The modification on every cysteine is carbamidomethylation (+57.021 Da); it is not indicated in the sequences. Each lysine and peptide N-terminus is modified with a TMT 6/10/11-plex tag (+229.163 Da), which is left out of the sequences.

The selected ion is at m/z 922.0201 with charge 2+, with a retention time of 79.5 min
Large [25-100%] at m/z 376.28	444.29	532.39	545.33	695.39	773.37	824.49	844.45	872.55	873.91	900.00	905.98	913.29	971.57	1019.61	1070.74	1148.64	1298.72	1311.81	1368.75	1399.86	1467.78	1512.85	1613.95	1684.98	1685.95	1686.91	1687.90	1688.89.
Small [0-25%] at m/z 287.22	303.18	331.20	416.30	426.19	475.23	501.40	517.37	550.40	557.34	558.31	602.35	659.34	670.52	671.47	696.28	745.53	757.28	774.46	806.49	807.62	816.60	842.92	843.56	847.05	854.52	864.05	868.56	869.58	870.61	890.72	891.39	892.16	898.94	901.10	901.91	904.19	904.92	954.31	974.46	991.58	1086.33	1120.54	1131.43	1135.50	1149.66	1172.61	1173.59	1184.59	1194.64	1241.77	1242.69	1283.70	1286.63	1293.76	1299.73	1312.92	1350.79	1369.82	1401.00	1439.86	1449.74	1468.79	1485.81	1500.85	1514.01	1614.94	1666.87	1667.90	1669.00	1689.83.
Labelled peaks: y1 at 376.28, y2 at 475.23, y3 at 532.39, y4 at 695.39, y5 at 824.49, y6 at 971.57, y7 at 1070.74, y8 at 1184.59, y9 at 1241.77, y10 at 1298.72, y11 at 1399.86, y12 at 1512.85, b1 at 331.20, b2 at 444.29, b3 at 545.33, b4 at 602.35, b5 at 659.34, b6 at 773.37, b7 at 872.55, b8 at 1019.61, b9 at 1148.64, b10 at 1311.81, b11 at 1368.75, b12 at 1467.78, y5-H2O at 806.49, b2-H2O at 426.19, b7-H2O at 854.52, b10-H2O at 1293.76, b11-H2O at 1350.79, b12-H2O at 1449.74, a1 at 303.18, a2 at 416.30, a3 at 517.37, a8 at 991.58, a10 at 1283.70, p-H2O++ at 913.29, y4 isotope at 696.28, b6 isotope at 774.46, y5-H2O isotope at 807.62, b9 isotope at 1149.66, y9 isotope at 1242.69, y10 isotope at 1299.73, b10 isotope at 1312.92, b11 isotope at 1369.82, y11 isotope at 1401.00, b12 isotope at 1468.79, y12 isotope at 1514.01
Sequences that fit: {"TLTGGNVFEYGVK": "99%"}
Molecular formula: C79[13C]8H137N17[15N]2O24
Theoretical neutral mass: 1842.0293 Da
Residues the ladder does not order: none

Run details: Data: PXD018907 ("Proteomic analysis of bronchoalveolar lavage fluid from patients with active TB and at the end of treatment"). Sample from Homo sapiens. BALF supernatant filtered, concentrated, albumin/IgG depleted, acetone precipitated, FASP trypsin digestion, TMT 10-plex labelling, pooled, C18 StageTip high-pH fractionation (10 fractions); nanoLC C18, Orbitrap Fusion Lumos, positive DDA SPS-MS3. Conditions of this sample: material: bronchoalveolar lavage fluid supernatant; mixed groups: active TB pretreatment and end of treatment in one TMT set; extract: albumin and IgG depleted, C18 StageTip fractionated peptides; fraction: fraction 7. The protease here was trypsin. Setup: Orbitrap Fusion Lumos, CID. The fragment scans are low resolution (about ±0.5 m/z).